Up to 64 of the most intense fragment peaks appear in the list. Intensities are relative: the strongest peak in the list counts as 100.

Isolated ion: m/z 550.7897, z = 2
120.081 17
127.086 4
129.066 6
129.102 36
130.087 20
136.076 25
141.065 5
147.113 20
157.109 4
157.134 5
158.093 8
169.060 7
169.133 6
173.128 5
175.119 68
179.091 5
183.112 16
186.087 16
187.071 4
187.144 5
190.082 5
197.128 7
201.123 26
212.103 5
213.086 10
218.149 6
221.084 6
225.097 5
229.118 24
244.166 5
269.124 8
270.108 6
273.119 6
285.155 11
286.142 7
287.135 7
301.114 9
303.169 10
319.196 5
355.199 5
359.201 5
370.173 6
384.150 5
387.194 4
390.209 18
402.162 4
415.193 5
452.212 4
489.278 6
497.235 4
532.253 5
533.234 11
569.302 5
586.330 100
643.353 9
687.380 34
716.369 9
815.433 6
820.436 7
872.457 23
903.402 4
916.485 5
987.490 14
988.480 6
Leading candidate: LDGQTPVSQR, secure
Calculated mass: 1099.5622 Da; Share of listed intensity explained: 55%; Bond coverage: 8 of 9; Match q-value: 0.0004; Protein: DNA repair and recombination protein RAD54B (Rad54b, Q6PFE3); Position in protein: 668-677
Labelled peaks: 175.119 y1 | 390.209 y3 | 489.278 y4 | 586.330 y5 | 687.380 y6 | 815.433 y7 | 872.457 y8 | 987.490 y9 | 229.118 b2 | 286.142 b3 | 157.109 y1-H2O | 158.093 y1-NH3 | 569.302 y5-NH3 | 285.155 y5-NH3 2+ | 497.235 b5-H2O | 201.123 a2 | 169.133 internal-PV-CO | 186.087 internal-GQ | 197.128 internal-PV | 269.124 internal-GQT-H2O | 287.135 internal-GQT | 301.114 internal-DGQ | 402.162 internal-DGQT

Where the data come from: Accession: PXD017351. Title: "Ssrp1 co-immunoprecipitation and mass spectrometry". The sample was taken from Mus musculus. Conditions of this sample: strain: E14 embryonic stem cells; material: cells; treatment: bait: 3HA-Ssrp1; extract: anti-HA immunoprecipitation. Cleaved with trypsin. Which instrument and fragmentation? Q Exactive and HCD.